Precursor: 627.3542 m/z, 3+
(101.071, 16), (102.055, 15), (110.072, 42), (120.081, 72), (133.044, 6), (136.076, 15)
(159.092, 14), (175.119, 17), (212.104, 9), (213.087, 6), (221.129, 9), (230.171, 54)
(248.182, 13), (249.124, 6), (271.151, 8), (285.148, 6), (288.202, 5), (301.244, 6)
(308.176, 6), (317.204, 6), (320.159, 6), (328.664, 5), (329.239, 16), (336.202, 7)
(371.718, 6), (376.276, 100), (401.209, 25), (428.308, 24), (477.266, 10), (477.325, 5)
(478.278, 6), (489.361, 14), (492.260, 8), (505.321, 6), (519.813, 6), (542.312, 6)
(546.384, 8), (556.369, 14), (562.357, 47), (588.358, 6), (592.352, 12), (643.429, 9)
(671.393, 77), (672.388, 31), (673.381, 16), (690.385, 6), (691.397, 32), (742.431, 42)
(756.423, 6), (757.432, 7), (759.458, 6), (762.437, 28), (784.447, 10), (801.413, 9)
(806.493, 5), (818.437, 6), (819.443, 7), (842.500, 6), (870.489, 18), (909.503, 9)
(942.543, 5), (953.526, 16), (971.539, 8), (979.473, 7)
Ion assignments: 376.276 -> y(1); 562.357 -> y(2); 691.397 -> y(3); 762.437 -> y(4); 909.503 -> y(5); 329.239 -> b(1); 428.308 -> b(2); 556.369 -> b(3); 671.393 -> b(4); 742.431 -> b(5); 870.489 -> b(6); 971.539 -> b(7); 953.526 -> b(7)-H2O; 301.244 -> a(1); 842.500 -> a(6); 221.129 -> internal TF-CO; 249.124 -> internal TF; 320.159 -> internal TFA; 101.071 -> imm Q; 102.055 -> imm E; 120.081 -> imm F; 159.092 -> imm W; 230.171 -> tag ion
ID: [TMT6plex]-VVQDAQTFAEWK[TMT6plex]
ID confidence: 90%
Other candidates: n/a
PTMs: a TMT 6/10/11-plex tag on the N-terminus and a TMT 6/10/11-plex tag on K12 | Chemical formula: C81[13C]8H136N18[15N]2O24 | Calculated monoisotopic mass: 1879.0245 Da | Share of listed intensity explained: 61% | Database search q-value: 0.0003 | Source protein: Alpha-N-acetylgalactosaminidase (NAGA, P17050) | Protein's organism: Homo sapiens | Observed mass: 1879.041 Da

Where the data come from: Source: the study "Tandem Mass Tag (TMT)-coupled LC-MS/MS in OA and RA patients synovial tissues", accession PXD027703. The sample was taken from Homo sapiens. Sample conditions: run type: fraction series; material: synovial tissue; mixed groups: rheumatoid arthritis pools and osteoarthritis pools; extract: high pH reversed-phase peptide fraction. Proteins were cut into peptides with trypsin. The measurements used Q Exactive as the mass spectrometer and HCD for fragmentation.